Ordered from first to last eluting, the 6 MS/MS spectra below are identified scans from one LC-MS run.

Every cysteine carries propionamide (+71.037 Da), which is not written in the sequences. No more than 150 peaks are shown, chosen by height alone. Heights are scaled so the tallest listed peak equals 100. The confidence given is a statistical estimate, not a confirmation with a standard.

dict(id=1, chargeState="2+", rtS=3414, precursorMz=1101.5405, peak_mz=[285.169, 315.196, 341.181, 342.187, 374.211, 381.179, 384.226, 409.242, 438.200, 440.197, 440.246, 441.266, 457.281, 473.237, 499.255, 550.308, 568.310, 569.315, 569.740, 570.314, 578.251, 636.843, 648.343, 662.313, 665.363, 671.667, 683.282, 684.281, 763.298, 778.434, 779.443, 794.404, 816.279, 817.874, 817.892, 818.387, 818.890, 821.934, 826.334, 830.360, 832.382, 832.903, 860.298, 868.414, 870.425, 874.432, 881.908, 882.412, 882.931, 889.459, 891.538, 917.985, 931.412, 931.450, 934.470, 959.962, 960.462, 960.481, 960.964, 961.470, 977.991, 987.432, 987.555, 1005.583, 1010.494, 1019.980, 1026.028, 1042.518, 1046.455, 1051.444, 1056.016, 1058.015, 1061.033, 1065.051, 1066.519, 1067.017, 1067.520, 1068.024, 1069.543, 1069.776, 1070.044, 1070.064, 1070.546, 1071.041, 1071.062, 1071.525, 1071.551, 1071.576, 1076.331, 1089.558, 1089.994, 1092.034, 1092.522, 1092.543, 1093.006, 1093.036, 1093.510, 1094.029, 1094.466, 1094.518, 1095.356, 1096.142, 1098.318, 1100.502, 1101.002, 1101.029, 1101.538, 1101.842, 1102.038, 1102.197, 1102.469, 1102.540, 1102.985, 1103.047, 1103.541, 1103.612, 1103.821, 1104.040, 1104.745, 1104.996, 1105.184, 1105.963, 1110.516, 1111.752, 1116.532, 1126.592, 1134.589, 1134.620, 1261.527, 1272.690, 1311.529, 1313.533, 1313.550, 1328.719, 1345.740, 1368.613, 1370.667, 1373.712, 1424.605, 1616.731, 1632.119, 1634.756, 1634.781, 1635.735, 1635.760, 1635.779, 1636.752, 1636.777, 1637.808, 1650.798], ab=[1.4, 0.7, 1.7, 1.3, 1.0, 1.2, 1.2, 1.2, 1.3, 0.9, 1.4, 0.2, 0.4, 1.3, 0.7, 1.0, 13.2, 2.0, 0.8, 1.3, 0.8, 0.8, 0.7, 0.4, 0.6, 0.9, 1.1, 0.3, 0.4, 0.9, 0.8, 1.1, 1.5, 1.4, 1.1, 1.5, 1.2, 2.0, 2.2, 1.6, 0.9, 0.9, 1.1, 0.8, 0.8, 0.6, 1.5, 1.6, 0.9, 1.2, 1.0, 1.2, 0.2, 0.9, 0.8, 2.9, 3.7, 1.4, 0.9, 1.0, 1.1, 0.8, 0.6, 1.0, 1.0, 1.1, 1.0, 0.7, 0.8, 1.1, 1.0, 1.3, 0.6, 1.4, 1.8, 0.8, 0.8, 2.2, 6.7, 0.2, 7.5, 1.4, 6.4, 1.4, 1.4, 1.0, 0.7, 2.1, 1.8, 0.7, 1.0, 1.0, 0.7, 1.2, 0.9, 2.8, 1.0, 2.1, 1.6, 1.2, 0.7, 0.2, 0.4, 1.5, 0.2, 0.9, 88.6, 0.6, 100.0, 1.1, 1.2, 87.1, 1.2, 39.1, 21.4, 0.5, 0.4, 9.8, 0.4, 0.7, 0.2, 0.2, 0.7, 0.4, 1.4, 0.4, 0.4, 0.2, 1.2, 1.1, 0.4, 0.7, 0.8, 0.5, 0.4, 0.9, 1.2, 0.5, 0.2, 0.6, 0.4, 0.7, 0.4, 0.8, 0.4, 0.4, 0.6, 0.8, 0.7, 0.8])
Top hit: SPVGVQPILNEHTFCAGM[Oxidation]SK [99%]
Calculated monoisotopic mass: 2201.0609 Da | Error: +2.5 ppm | Matched intensity: 73%
Ion assignments:
- b4, 341.181
- y3, 381.179
- VGVQ internal, 384.226
- y4, 438.200
- b5, 440.246
- b6-18, 550.308
- b6, 568.310
- b6 iso1, 569.315
- b6 iso2, 570.314
- b7-17, 648.343
- b7, 665.363
- y6, 683.282
- y6 iso1, 684.281
- b8, 778.434
- b8 iso1, 779.443
- y14^2, 817.892
- y14^2 iso1, 818.387
- y14^2 iso2, 818.890
- y7, 830.360
- b16-17^2, 874.432
- y15^2, 881.908
- y15^2 iso1, 882.412
- b16^2, 882.931
- b9, 891.538
- y8, 931.412
- y16^2, 931.450
- y17^2, 959.962
- y17^2 iso1, 960.462
- y17^2 iso2, 960.964
- y17^2 iso3, 961.470
- b10-18, 987.555
- b10, 1005.583
- b19-17^2, 1019.980
- y9-17, 1051.444
- y19^2, 1058.015
- precursor-18^2, 1092.522
- precursor-17^2, 1093.036
- precursor^2, 1101.538
- precursor^2 iso1, 1102.038
- precursor^2 iso2, 1102.540
- precursor^2 iso3, 1103.047
- b11, 1134.620
- y11, 1311.529
- y12, 1424.605
- y14-18, 1616.731
- y14, 1634.756
- y14 iso1, 1635.760
- y14 iso2, 1636.752

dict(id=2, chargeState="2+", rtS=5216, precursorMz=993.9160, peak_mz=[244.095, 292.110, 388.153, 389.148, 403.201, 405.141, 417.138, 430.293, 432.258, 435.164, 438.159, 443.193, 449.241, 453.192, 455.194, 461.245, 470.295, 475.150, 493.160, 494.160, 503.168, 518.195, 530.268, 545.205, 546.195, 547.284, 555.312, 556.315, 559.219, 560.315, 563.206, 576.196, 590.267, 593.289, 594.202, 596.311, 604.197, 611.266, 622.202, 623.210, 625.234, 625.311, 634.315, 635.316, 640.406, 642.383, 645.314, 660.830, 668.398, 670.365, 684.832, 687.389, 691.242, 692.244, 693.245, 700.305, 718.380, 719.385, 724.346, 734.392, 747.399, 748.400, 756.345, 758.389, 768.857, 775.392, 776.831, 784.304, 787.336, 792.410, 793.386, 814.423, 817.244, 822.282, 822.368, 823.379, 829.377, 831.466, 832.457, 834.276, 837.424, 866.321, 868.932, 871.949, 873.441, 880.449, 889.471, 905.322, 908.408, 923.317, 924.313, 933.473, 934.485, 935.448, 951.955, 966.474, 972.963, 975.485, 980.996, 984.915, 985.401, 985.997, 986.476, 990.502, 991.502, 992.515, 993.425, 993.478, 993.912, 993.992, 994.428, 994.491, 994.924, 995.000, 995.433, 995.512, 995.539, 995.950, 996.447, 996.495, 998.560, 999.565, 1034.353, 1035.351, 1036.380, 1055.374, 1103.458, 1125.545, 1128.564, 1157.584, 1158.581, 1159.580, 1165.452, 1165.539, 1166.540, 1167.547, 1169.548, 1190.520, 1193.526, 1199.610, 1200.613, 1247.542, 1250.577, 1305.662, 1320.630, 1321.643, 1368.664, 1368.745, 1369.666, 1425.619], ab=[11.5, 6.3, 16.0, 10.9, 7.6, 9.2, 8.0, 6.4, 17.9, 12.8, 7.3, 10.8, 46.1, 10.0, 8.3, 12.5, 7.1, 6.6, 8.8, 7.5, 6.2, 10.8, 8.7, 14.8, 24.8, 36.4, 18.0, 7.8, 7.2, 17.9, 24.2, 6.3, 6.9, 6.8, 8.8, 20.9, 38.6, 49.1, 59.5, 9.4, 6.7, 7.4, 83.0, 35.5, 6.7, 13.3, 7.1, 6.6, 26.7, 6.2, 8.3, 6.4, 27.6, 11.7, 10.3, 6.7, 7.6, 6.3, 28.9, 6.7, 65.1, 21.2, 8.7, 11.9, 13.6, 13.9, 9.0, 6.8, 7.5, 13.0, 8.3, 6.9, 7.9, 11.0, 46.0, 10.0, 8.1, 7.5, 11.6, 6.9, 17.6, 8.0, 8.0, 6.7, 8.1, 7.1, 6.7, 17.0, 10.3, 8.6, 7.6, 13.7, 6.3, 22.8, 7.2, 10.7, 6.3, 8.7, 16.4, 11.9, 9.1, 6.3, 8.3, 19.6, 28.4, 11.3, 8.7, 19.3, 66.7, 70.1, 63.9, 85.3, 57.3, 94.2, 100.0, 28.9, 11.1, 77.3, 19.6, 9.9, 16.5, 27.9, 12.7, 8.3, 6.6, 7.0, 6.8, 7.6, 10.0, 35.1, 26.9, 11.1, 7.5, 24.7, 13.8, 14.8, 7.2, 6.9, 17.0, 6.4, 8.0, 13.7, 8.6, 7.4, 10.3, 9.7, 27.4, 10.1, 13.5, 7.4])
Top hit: [Gln->pyro-Glu]-QEFMDGMTELGCDSIEK [90%]
Calculated monoisotopic mass: 1985.8057 Da | Error: +5.9 ppm | Matched intensity: 13%
Ion assignments:
- b3, 388.153
- b6, 691.242
- b6 iso1, 692.244
- b6 iso2, 693.245
- b7, 822.282
- y7, 822.368
- b8-18, 905.322
- b8, 923.317
- b8 iso1, 924.313
- y8, 935.448
- precursor-18^2, 984.915
- precursor-17^2, 985.401
- precursor^2, 993.912
- b9-18, 1034.353
- b9-18 iso1, 1035.351
- b10, 1165.452
- y10, 1165.539
- y10 iso1, 1166.540
- y10 iso2, 1167.547
Probably co-isolated: AIAELGIYPAVDPLDSTSR [z=2] - b6 555.312, b7 668.398, y7 775.392, b8 831.466, y11 1157.584

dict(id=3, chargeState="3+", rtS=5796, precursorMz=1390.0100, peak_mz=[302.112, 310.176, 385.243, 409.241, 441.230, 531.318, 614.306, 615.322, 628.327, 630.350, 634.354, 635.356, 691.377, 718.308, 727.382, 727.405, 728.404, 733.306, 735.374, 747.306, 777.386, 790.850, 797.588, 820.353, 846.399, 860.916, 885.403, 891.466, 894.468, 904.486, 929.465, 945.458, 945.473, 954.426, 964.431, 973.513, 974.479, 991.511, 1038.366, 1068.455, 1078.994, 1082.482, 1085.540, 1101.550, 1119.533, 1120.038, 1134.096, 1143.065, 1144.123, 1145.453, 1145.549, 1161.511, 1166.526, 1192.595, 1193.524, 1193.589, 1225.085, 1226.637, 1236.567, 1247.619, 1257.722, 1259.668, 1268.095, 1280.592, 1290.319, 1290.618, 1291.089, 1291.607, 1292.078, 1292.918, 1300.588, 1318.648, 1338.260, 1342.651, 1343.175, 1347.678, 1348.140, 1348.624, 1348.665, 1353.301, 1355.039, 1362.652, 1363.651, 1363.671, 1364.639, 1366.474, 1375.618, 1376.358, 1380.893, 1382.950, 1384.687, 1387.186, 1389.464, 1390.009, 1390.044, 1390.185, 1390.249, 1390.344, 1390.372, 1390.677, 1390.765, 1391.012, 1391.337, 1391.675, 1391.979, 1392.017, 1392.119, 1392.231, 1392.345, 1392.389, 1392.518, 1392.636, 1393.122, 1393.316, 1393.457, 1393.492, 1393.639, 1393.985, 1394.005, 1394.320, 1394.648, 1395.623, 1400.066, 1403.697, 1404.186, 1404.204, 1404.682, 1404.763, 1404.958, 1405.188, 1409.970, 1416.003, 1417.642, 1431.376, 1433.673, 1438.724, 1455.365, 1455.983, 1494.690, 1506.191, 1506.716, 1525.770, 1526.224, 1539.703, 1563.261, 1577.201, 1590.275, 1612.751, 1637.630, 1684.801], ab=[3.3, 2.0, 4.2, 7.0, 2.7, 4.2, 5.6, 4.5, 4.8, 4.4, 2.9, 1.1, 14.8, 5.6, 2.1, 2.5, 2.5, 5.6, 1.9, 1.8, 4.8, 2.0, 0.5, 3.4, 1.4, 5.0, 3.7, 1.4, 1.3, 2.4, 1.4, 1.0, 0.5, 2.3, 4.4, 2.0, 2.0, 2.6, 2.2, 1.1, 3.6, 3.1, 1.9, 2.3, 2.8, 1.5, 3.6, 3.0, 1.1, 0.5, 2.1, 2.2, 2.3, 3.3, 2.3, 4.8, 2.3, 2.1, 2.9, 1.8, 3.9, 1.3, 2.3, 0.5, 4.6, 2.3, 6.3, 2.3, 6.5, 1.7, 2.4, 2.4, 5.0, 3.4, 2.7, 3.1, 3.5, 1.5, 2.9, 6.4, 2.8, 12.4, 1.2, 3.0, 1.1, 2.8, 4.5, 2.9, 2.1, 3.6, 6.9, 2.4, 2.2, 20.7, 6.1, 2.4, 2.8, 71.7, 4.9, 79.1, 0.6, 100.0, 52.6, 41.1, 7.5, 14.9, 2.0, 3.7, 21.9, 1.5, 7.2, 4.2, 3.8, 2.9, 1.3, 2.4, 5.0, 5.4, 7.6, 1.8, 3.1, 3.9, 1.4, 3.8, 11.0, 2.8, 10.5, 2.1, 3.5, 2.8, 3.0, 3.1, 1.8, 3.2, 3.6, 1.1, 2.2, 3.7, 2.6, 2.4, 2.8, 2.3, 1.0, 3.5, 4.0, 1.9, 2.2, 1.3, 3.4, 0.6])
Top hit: IADISQVYTQNAEMRPLGCCMILIGIDEEQGPQVYK [90%]
Calculated monoisotopic mass: 4167.0149 Da | Error: -1.6 ppm | Matched intensity: 12%
Ion assignments:
- y2, 310.176
- y3, 409.241
- b6, 628.327
- y5, 634.354
- y5 iso1, 635.356
- y6, 691.377
- b7, 727.405
- b15^2, 860.916
- b9-18, 973.513
- b9-17, 974.479
- b9, 991.511
- b10-18, 1101.550
- y19^2, 1119.533
- y19^2 iso1, 1120.038
- b22^2, 1290.618
- y12, 1362.652
- y12 iso1, 1363.651
- precursor^3, 1390.009
- b24^2, 1403.697
- b24^2 iso1, 1404.204
- b13, 1433.673

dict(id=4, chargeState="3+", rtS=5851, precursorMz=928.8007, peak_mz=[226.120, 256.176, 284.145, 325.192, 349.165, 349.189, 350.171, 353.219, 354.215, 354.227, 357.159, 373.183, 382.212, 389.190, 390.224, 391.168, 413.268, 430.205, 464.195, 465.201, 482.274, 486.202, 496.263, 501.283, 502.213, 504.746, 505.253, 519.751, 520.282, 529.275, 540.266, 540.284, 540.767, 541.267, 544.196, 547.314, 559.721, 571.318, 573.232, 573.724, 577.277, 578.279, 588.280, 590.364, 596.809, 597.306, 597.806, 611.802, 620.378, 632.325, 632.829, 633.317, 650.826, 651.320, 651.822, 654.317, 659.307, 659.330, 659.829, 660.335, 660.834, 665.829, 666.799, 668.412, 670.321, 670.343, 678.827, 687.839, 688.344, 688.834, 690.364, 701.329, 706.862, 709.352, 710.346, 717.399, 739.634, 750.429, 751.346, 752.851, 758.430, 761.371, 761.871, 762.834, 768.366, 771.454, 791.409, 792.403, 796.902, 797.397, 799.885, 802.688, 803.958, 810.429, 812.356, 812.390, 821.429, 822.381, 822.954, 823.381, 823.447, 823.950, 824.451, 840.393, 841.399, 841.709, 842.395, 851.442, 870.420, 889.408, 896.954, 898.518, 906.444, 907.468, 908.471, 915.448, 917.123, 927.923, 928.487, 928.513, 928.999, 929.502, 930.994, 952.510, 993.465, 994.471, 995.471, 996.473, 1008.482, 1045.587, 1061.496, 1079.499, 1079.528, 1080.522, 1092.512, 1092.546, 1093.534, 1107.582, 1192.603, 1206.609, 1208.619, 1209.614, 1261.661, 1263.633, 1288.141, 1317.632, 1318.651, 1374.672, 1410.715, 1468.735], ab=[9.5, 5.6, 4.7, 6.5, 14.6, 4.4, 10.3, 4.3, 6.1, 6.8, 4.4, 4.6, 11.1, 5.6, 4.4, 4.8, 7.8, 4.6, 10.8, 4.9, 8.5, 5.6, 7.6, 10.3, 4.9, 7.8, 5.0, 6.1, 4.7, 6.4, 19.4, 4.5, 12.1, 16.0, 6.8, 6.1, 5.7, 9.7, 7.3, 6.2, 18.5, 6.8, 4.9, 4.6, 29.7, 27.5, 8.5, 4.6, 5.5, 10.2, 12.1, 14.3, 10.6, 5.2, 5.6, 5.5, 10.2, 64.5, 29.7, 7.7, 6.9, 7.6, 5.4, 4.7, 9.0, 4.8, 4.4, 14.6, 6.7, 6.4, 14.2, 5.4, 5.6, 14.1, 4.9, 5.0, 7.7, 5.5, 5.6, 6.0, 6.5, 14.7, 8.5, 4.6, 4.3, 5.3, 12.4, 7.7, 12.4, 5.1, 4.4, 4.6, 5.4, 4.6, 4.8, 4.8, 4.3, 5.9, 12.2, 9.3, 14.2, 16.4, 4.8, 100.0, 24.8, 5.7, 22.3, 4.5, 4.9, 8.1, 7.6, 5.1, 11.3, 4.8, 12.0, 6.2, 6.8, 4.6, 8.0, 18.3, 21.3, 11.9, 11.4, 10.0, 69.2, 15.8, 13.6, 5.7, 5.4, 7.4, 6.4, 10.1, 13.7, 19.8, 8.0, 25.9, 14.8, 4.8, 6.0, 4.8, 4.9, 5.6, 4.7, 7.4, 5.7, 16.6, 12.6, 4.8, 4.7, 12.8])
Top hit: MPGTDAPGIPAALAFGPQVSDTLLDCR [99%]
Calculated monoisotopic mass: 2783.3622 Da | Error: +6.5 ppm | Matched intensity: 45%
Ion assignments:
- PQ internal, 226.120
- y2, 349.165
- IPAA internal, 353.219
- GPQV internal, 382.212
- y3, 464.195
- y3 iso1, 465.201
- b6, 573.232
- y4, 577.277
- y4 iso1, 578.279
- y11-17^2, 650.826
- y11^2, 659.330
- y11^2 iso1, 659.829
- y11^2 iso2, 660.335
- y11^2 iso3, 660.834
- y12-18^2, 678.827
- y12^2, 687.839
- y12^2 iso1, 688.344
- y5, 690.364
- y13-17^2, 752.851
- y13^2, 761.371
- y13^2 iso1, 761.871
- y6, 791.409
- y14^2, 796.902
- y14^2 iso1, 797.397
- b9-18, 822.381
- b9, 840.393
- b9 iso1, 841.399
- b9 iso2, 842.395
- y7-17, 889.408
- y7, 906.444
- y17-18^2, 915.448
- y8, 993.465
- y8 iso1, 994.471
- y8 iso2, 995.471
- y8 iso3, 996.473
- b11, 1008.482
- b12-18, 1061.496
- b12, 1079.528
- y9, 1092.546
- b13, 1192.603
- b14, 1263.633
- y11, 1317.632
- y26-17^2, 1318.651
- y12, 1374.672
- b15, 1410.715

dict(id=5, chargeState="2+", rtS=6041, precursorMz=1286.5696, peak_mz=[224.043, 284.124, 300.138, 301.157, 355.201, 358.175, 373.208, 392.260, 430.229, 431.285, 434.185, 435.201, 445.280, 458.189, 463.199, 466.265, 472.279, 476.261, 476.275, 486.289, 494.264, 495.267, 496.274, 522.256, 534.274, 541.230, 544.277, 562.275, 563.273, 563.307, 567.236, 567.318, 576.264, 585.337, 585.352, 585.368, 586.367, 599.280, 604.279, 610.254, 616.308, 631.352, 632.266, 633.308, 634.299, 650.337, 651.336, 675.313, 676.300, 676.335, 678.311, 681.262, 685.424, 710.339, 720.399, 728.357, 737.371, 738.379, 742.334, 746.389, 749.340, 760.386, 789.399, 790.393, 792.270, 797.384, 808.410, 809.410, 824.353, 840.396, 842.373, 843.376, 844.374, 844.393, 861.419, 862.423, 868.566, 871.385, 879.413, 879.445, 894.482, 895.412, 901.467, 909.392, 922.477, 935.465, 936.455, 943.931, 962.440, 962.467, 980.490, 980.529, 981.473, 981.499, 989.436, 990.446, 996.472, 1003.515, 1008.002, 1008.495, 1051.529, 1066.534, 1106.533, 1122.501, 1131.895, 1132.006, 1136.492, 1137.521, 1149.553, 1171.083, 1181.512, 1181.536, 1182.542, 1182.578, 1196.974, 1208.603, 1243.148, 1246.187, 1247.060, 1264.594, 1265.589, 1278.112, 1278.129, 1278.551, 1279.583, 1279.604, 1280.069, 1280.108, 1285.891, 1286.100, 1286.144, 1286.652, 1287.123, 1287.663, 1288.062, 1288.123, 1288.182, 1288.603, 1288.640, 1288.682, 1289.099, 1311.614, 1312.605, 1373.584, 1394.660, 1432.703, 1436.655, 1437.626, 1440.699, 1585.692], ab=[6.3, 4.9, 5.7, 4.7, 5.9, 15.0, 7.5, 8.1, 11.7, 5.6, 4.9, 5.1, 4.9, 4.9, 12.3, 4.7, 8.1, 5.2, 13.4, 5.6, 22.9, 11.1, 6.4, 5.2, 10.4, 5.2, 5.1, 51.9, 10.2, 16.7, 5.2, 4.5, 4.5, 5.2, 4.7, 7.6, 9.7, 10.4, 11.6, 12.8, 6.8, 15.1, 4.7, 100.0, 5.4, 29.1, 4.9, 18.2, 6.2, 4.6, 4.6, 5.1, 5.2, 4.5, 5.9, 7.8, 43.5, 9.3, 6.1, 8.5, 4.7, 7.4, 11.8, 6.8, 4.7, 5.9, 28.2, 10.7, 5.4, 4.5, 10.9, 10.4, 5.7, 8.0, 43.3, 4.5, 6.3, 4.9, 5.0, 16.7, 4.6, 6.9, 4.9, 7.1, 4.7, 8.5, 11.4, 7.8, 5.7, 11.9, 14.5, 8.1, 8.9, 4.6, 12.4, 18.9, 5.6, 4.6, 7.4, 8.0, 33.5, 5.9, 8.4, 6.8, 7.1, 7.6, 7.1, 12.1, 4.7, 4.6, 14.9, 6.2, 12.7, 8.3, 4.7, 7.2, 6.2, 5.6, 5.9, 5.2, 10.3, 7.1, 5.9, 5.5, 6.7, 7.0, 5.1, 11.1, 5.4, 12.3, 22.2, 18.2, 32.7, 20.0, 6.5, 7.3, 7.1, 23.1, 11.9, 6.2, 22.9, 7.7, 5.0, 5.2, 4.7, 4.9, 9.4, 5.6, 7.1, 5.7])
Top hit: [Gln->pyro-Glu]-QVTCLQDFFGDDDVFIACGPEK [90%]
Calculated monoisotopic mass: 2571.1298 Da | Error: -2.0 ppm | Matched intensity: 11%
Ion assignments:
- y3-18, 355.201
- y3, 373.208
- y4, 430.229
- b5, 599.280
- y5, 604.279
- y6, 675.313
- b7-18, 824.353
- b7, 842.373
- b7 iso1, 843.376
- b7 iso2, 844.374
- y8, 935.465
- b8, 989.436
- y19-17^2, 1122.501
- b9, 1136.492
- y10, 1149.553
- y20^2, 1181.512
- y11, 1264.594
- y13, 1436.655

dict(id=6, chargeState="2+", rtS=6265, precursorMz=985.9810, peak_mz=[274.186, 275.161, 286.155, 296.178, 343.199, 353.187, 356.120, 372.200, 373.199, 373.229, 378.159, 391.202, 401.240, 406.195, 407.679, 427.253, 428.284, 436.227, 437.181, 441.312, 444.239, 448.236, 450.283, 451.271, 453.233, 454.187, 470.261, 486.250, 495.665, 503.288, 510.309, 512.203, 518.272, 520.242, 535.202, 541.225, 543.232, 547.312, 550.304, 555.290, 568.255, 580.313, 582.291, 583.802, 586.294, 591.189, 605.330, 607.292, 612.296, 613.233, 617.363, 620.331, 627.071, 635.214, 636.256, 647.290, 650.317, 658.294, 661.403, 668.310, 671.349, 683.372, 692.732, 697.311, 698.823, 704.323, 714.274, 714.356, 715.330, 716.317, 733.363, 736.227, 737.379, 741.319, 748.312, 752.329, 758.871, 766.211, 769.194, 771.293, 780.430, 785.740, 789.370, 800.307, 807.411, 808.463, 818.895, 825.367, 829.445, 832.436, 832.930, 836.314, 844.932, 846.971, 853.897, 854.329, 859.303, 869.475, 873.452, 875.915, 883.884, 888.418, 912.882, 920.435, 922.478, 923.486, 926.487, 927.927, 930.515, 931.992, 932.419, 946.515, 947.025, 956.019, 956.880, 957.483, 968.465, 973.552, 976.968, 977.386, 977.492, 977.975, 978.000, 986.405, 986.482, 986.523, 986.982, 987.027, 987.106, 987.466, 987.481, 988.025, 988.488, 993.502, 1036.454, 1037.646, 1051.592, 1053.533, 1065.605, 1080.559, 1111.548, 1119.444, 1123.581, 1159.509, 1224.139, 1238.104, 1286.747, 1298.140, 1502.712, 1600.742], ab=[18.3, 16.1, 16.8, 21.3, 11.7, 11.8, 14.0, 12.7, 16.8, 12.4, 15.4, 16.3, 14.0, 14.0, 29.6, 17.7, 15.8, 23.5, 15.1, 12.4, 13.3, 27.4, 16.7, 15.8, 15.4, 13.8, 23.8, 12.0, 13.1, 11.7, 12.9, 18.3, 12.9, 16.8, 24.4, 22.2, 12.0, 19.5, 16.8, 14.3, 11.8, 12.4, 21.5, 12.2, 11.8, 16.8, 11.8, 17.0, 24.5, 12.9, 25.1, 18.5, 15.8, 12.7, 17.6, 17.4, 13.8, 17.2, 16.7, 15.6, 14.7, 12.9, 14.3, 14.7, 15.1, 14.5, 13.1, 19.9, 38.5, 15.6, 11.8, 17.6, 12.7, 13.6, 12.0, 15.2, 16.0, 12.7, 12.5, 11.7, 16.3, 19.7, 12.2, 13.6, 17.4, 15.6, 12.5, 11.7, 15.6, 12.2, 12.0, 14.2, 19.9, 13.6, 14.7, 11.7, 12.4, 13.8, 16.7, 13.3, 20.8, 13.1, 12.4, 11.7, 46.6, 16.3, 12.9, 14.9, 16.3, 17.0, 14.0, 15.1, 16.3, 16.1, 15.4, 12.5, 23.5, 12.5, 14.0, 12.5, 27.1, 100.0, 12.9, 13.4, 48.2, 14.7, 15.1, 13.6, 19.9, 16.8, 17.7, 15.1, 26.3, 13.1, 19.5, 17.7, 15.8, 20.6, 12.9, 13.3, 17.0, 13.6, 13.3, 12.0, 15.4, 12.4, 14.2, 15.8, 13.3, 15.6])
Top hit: QELVDFWMDFLVEATK [90%]
Calculated monoisotopic mass: 1969.9496 Da | Error: -1.1 ppm | Matched intensity: 12%
Ion assignments:
- a3, 343.199
- b3-18, 353.187
- y4, 448.236
- b4-17, 453.233
- b4, 470.261
- y5, 547.312
- b5-17, 568.255
- b6-18, 714.356
- b6-17, 715.330
- y8, 922.478
- y8 iso1, 923.486
- precursor-18^2, 976.968
- y9, 1053.533
- y13, 1600.742

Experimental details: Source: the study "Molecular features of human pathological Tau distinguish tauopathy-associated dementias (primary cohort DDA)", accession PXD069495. Species of origin: Homo sapiens. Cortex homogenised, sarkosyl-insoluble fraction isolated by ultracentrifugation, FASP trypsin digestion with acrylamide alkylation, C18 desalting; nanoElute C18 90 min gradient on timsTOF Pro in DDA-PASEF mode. The sample: material: cerebral cortex; clinical group: Alzheimer disease; extract: sarkosyl-insoluble fraction. The protease used was trypsin. Acquisition instrument: timsTOF Pro.